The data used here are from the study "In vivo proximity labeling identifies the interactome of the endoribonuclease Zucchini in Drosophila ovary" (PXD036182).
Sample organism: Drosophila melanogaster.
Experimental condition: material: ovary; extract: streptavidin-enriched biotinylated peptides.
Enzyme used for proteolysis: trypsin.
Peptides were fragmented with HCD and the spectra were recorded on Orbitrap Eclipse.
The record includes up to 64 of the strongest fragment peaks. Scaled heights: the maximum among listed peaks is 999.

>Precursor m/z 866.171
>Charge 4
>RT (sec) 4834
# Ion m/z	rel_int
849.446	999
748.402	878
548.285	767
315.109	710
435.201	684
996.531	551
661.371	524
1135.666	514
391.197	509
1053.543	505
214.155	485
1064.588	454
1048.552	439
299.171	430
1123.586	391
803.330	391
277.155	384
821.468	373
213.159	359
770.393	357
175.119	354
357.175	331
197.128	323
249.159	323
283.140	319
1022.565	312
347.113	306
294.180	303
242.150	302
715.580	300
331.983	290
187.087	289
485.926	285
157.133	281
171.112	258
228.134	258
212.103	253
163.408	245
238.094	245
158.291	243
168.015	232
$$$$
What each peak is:
175.119	y1
435.201	y3
548.285	y4
661.371	y5
748.402	y6
849.446	y7
996.531	y8
1053.543	y9
171.112	b1
242.150	b2
357.175	b3
803.330	b7
214.155	a2
299.171	int(GLQ)
Putative IDs:
1. (+57.02)-LADQC(+57.02)TGLQGFLIFHSFGGGTGSGFTSLLMER [0.40]
Neutral mass: 3460.655 Da